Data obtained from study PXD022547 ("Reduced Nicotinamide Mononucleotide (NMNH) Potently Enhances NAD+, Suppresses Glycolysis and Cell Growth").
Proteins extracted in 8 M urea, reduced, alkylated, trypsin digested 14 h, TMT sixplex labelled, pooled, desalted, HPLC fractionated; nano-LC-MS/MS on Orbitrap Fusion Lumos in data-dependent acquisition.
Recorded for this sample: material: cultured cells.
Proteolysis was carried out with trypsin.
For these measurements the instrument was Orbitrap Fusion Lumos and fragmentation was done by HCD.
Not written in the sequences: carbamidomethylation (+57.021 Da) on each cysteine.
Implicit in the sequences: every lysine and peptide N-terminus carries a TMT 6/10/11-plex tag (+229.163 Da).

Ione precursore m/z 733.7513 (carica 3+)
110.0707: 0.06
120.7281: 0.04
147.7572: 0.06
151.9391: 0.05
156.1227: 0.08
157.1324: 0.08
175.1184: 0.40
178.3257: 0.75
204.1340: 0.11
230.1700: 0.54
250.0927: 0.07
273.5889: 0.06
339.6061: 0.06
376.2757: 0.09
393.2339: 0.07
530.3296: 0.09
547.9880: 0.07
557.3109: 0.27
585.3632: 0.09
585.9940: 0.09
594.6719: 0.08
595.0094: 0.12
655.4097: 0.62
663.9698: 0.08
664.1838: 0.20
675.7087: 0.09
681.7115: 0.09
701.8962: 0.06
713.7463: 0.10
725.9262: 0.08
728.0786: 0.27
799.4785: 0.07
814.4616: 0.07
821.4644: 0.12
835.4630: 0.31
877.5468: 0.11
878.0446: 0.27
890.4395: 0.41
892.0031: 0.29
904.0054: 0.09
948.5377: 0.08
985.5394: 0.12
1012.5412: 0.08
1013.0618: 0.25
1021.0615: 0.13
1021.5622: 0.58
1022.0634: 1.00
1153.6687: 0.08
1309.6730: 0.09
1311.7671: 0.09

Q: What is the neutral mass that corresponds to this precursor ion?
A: (m/z − 1.00728) × 3 = 2198.232 Da.

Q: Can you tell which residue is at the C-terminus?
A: R, arginine.

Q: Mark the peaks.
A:
* 175.1184 = y1
* 530.3296 = y4
* 890.4395 = y7
* 904.0054 = y11^2+
* 393.2339 = b1
* 655.4097 = b5^2+
* 835.4630 = b8^2+
* 892.0031 = b9^2+
* 948.5377 = b10^2+
* 1013.0618 = b11^2+
* 728.0786 = precursor-NH3^3+
* 230.1700 = whole tag

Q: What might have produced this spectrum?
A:
1) YSKKDACELIER (confident, 99%)